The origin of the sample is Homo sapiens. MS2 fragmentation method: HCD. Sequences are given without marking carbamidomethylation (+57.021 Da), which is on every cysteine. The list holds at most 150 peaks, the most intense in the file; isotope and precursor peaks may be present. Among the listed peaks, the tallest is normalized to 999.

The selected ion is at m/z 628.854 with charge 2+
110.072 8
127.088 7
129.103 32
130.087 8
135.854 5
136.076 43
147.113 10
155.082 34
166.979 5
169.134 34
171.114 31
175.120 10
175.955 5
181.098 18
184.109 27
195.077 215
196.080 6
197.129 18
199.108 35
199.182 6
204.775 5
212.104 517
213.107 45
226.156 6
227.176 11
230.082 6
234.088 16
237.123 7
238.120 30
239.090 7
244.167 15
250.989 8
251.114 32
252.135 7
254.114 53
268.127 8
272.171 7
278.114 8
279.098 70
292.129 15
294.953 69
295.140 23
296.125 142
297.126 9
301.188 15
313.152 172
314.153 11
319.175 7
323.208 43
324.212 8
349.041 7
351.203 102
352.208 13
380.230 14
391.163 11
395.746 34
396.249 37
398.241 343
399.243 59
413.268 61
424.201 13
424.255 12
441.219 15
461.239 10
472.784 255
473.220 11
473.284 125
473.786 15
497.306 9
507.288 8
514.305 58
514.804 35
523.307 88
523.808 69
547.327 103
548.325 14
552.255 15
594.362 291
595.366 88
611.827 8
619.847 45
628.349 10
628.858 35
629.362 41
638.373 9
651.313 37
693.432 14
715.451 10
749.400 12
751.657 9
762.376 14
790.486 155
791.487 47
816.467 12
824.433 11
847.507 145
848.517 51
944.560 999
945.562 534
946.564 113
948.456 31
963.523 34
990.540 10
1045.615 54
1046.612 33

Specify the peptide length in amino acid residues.
Peptide length = 13 residues.

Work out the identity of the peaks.
y1 +K	147.113
y2 +P	244.167
y3 +G	301.188
y4 +P	398.241
y5 +V	497.306
y6 +P	594.362
y7 +V	693.432
y8 +P	790.486
y8^2	395.746
y9 +G	847.507
y9^2	424.255
y10 +P	944.560
y10^2	472.784
y11 +T	1045.615
y11^2	523.307
b2 +NP	212.104
b3 +T	313.152
y1-H2O	129.103
y1-NH3	130.087
y2-H2O	226.156
y4-H2O	380.230
y11-H2O^2	514.305
b2-NH3	195.077
b3-H2O	295.140
b3-NH3	296.125
a2	184.109
parent-H2O^2	619.847
parent^2	628.858
PG-CO internal	127.088
PG internal	155.082
PV-CO internal	169.134
PT-CO internal	171.114
PT-H2O internal	181.098
PV internal	197.129
PT internal	199.108
PGP internal	252.135
PGPV internal	351.203
PGPVPV internal	547.327
b2-NH3+i	196.080
b2+i	213.107
b3-NH3+i	297.126
b3+i	314.153
PGPV internal+i	352.208
y4+i	399.243
y10^2+i	473.284
y10^2+2i	473.786
y11-H2O^2+i	514.804
y11^2+i	523.808
PGPVPV internal+i	548.325
y6+i	595.366
parent^2+i	629.362
y8+i	791.487
y9+i	848.517
y10+i	945.562
y10+2i	946.564
y11+i	1046.612

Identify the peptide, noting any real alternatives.
NPTPGPVPVPGPK
ID confidence: confident
Could also be: n/a